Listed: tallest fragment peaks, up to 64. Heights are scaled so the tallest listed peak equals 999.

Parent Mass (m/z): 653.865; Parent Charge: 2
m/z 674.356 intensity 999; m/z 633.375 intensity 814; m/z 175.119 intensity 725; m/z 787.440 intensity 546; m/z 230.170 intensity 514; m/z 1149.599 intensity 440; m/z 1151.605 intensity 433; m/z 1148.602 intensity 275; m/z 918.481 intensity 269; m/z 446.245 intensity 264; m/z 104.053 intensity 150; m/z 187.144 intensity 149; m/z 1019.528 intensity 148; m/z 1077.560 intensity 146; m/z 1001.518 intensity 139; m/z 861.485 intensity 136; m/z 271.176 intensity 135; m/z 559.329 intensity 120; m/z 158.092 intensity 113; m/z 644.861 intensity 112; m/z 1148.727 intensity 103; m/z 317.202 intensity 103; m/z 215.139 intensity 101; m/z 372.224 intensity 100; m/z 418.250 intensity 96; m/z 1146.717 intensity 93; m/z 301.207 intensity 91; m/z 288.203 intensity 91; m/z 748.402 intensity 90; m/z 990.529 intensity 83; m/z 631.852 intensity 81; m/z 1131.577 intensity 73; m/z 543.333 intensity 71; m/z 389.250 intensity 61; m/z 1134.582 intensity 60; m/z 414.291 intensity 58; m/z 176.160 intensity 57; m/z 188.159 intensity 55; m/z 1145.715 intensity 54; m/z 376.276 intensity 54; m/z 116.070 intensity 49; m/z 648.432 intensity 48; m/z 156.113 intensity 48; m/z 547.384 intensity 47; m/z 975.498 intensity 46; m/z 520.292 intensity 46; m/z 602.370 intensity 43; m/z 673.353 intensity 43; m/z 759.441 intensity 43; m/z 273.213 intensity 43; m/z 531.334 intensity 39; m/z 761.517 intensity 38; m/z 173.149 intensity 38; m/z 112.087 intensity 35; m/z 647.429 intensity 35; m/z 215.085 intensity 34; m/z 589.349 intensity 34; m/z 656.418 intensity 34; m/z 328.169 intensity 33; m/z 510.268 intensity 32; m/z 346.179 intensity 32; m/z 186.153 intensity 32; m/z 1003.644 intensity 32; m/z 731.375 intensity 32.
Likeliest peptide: (+229.16)-SEIDLMTIR
Estimated confidence: firm, 99%
Modified residues: a TMT 6/10/11-plex tag on the N-terminus; Formula: C53[13C]4H100N13[15N]O18S; Cleavages seen: 8 of 8; Protein match: Annexin A10 (Anxa10, A0ABK0L9T9); Residues: 283-291; Measured neutral mass: 1305.715 Da; Residues the ladder does not order: none
Fragment annotation:
674.356 → b4
633.375 → y5
175.119 → y1
787.440 → b5
230.170 → whole tag
918.481 → b6
446.245 → b2
104.053 → Imm-M
187.144 → int TI-CO
1019.528 → b7
1001.518 → b7-H2O
861.485 → y7
271.176 → y2-NH3
559.329 → b3
158.092 → y1-NH3
644.861 → precursor-H2O++
317.202 → b1
215.139 → int TI
372.224 → y3-NH3
418.250 → a2
288.203 → y2
748.402 → y6
990.529 → y8
389.250 → y3
520.292 → y4
759.441 → a5
531.334 → a3
112.087 → Imm-R-NH3
328.169 → int LMT-H2O
346.179 → int LMT
731.375 → y6-NH3

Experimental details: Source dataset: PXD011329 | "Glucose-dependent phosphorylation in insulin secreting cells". Biological source: Rattus norvegicus. Recorded for this sample: strain: INS-1E; material: cell lysate; medium: Krebs-Ringer bicarbonate HEPES buffer; multiplexed conditions: high glucose 16.7 mM and low glucose 2.5 mM at 5, 30 and 60 min. Proteins were cut into peptides with trypsin. Instrument of acquisition: LTQ Orbitrap Elite.